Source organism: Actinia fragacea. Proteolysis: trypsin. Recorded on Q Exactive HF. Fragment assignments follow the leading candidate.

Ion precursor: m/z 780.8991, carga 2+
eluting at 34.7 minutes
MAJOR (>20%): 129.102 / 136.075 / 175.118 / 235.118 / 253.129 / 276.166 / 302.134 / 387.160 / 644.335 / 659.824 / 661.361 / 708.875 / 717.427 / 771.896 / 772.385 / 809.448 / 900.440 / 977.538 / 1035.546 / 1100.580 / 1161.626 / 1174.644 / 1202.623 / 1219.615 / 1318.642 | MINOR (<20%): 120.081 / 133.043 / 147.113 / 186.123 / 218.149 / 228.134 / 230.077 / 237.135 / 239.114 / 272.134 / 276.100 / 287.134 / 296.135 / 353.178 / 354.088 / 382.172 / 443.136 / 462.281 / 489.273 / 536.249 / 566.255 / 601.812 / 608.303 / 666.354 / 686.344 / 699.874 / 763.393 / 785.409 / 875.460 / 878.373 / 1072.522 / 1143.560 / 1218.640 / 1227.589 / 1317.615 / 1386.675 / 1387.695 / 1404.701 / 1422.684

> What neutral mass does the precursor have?
1559.784 Da, from (m/z − 1.00728) × 2.

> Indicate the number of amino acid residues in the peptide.
15 residues.

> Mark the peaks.
mz,ion
175.118,y1+
272.134,b2+
287.134,internal AAGS
387.160,b3+
489.273,y5+
644.335,y7-NH3+
661.361,y7+
686.344,b6+
771.896,precursor-H2O++
772.385,precursor-NH3++
785.409,b7+
875.460,y9+
900.440,b8+
1072.522,b10+
1143.560,b11+
1174.644,y12+
1386.675,b14+
1404.701,y14+

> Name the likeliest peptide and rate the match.
RDDSLVVDTAAGSVR, 0.99

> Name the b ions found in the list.
b2, b3, b6, b7, b8, b10, b11 and b14.

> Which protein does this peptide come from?
Carboxylic ester hydrolase (LOC116299093, A0A6P8I6I9, Actinia tenebrosa), residues 22 to 36 (other genes whose proteins hold it: 1).